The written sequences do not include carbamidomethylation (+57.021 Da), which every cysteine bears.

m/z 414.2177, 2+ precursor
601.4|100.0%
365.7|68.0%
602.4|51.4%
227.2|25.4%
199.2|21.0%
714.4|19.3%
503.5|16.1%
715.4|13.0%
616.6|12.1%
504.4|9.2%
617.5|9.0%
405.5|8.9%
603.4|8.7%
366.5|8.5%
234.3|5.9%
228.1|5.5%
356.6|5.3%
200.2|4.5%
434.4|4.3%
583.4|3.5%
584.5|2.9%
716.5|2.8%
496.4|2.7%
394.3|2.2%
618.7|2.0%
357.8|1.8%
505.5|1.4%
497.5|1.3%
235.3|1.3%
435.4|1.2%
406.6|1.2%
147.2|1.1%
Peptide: ILS[+79.9663]SLSK
Match confidence: 95%
Alternative assignments: ILSS[+79.9663]LSK (confidence 5%)
The fragments leave the site open.
Modified residues: phosphorylation on S3
Molecular formula: C33H63N8O14P
Theoretical neutral mass: 826.4201 Da
Mass error: +0.9 ppm
Peak identities for the leading candidate: 601.4: y(5) | 365.7: p-H3PO4(2+) | 602.4: y(5) iso1 | 227.2: b(2) | 199.2: a(2) | 714.4: y(6) | 503.5: y(5)-H3PO4 | 616.6: y(6)-H3PO4 | 405.5: p-H2O(2+) | 234.3: y(2) | 434.4: y(4) | 496.4: b(5)-H3PO4 | 394.3: b(3) | 435.4: y(4) iso1 | 147.2: y(1)

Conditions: The sample was obtained from Arabidopsis thaliana. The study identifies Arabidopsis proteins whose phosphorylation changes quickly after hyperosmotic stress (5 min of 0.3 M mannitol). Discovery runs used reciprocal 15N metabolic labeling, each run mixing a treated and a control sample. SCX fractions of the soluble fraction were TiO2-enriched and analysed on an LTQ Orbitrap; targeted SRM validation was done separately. Recorded for this sample: strain: Columbia-0; genotype: wild type; time: 10 d growth, 5 min treatment; medium: modified Murashige and Skoog liquid medium with 1% sucrose; extract: soluble fraction, phosphopeptides enriched by TiO2; fraction: SCX fraction 5. Analysis was carried out on LTQ Orbitrap. Fragment m/z values are accurate only to about 0.5.